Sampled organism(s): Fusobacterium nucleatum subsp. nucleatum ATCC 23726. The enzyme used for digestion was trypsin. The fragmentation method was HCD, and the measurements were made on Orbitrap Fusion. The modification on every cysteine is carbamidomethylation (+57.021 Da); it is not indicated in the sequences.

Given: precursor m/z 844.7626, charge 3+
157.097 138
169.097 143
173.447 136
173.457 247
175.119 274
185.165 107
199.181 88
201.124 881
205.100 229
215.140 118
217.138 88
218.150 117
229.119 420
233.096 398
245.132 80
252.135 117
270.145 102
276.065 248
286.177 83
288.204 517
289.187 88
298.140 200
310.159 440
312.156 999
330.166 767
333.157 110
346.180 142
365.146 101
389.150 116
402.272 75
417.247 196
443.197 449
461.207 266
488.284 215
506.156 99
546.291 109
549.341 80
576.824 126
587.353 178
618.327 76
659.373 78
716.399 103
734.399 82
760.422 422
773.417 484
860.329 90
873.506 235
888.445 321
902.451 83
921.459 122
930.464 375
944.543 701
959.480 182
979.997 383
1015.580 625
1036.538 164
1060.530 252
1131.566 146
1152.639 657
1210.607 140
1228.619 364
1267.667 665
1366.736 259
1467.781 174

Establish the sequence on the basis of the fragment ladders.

The precursor is at m/z 844.7626, its charge is 3+, and its neutral mass is 2531.266 Da.

y ladder (C-terminus first), start = water + proton (19.018):
y1 175.119: +156.101 = R
y2 288.204: +113.085 = L/I
y3 417.247: +129.043 = E
y4 546.291: +129.044 = E
y5 659.373: +113.082 = L/I
y6 760.422: +101.049 = T
y7 873.506: +113.084 = L/I
y8 944.543: +71.037 = A
y9 1015.580: +71.037 = A
y10 1152.639: +137.059 = H
y11 1267.667: +115.028 = D
y12 1366.736: +99.069 = V
y13 1467.781: +101.045 = T
From the end of the y ladder to the whole peptide (MH+): 1064.49 = a gap, not read here

The b ions, taken from the N-terminus, build up from a proton (1.007):
b2 229.119: +228.112 = perhaps D + L/I, or E + V, or M + P (order unknown)
b3 330.166: +101.047 = T
b4 461.207: +131.041 = M

b 461.207 plus y 1467.781 differs from the neutral mass plus two protons by 604.29 = a gap, not read here

Putting the steps together: <gap 228.112>TM<gap 604.29>TVDHAALTLEELR. This is not a full sequence. I and L are not distinguished.

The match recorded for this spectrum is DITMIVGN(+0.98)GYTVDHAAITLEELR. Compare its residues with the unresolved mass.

228.112: DI, 228.111 by calculation
604.29: IVGN(+0.98)GY, 604.286 by calculation
Whole peptide: calculated 2531.258 Da, measured 2531.266.

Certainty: 90%
Identified fragments: 312.156 = b3-H2O, 201.124 = a2, 330.166 = b3, 944.543 = y8, 1267.667 = y11, 1152.639 = y10, 1015.580 = y9, 288.204 = y2, 443.197 = b4-H2O, 760.422 = y6, 229.119 = b2, 233.096 = int TM, 979.997 = y18^2+, 930.464 = y17^2+, 175.119 = y1, 461.207 = b4, 1366.736 = y12, 873.506 = y7, 205.100 = int TM-CO, 417.247 = y3, 1467.781 = y13, 1036.538 = y19^2+, 346.180 = int ITM, 157.097 = int VG, 576.824 = y10^2+, 921.459 = y17-H2O^2+, 215.140 = int IT, 546.291 = y4, 217.138 = int MI-CO, 286.177 = int AIT, 734.399 = y13^2+, 245.132 = int MI, 659.373 = y5